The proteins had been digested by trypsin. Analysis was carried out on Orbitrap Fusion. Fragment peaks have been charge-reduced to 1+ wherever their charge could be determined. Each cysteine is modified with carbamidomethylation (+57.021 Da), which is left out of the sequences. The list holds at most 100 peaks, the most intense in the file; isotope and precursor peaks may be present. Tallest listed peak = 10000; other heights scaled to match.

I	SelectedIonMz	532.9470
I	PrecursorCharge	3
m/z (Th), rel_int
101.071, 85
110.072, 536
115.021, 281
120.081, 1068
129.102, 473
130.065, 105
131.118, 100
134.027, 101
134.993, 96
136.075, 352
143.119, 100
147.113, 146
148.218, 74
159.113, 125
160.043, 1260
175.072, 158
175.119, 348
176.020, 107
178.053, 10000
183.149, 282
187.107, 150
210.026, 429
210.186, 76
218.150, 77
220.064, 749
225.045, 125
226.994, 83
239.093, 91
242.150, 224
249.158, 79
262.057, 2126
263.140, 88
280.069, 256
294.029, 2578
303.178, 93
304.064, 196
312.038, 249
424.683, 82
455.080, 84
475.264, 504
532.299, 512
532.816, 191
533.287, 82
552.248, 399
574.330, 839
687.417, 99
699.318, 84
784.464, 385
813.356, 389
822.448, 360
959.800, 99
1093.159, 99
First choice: HTAQNFNPLVATAGR - probable
Mods: none
Formula: C69H109N23O21
Calculated monoisotopic mass: 1595.8168 Da
Precursor error: +1.5 ppm
Bonds covered: 8 of 14
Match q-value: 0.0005
Observed mass: 1595.819 Da
Stretches of unproven order: H1-N5, A11-T12, A13-G14
Explained peaks: 120.081 -> imm(F), 574.330 -> y6+, 110.072 -> imm(H), 475.264 -> y5+, 552.248 -> b5+, 813.356 -> b7+, 784.464 -> y8+, 175.119 -> y1+, 687.417 -> y7+, 303.178 -> y3+, 101.071 -> imm(Q), 699.318 -> b6+